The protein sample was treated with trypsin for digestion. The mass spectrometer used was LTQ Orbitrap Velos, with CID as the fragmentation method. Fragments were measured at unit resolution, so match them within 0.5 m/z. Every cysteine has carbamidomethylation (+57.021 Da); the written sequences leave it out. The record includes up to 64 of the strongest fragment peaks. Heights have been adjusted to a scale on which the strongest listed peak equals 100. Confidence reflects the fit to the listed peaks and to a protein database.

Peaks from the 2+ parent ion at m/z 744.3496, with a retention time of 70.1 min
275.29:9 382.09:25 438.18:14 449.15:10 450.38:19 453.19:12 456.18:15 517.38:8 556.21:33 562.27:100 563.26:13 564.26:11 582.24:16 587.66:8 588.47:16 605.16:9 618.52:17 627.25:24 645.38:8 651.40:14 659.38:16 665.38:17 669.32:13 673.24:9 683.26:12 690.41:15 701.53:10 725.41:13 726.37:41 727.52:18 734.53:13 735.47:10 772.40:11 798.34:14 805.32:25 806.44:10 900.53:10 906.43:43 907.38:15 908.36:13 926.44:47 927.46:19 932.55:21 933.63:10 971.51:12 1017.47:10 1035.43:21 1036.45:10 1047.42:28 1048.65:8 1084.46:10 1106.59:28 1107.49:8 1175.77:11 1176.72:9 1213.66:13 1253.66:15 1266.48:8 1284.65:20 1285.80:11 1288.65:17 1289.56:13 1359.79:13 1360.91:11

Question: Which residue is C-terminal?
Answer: It is lysine (K).

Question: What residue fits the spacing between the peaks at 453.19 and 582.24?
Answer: A gap of 129.05 fits glutamate (E), residue mass 129.04.

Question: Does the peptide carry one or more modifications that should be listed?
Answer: No, nothing to report.

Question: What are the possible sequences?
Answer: SFFAETDQPNFGK
Match confidence: firm, 99%

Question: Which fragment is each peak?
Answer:
382.09	b3
453.19	b4
562.27	y5
563.26	y5 isotope
582.24	b5
627.25	y11^2
665.38	b6-H2O
683.26	b6
690.41	y6
798.34	b7
805.32	y7
806.44	y7 isotope
906.43	y8
907.38	y8 isotope
926.44	b8
927.46	b8 isotope
1017.47	y9-H2O
1035.43	y9
1036.45	y9 isotope
1106.59	y10
1107.49	y10 isotope
1253.66	y11
1266.48	b11-H2O
1284.65	b11
1285.80	b11 isotope

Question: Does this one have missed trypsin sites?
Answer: No site was missed.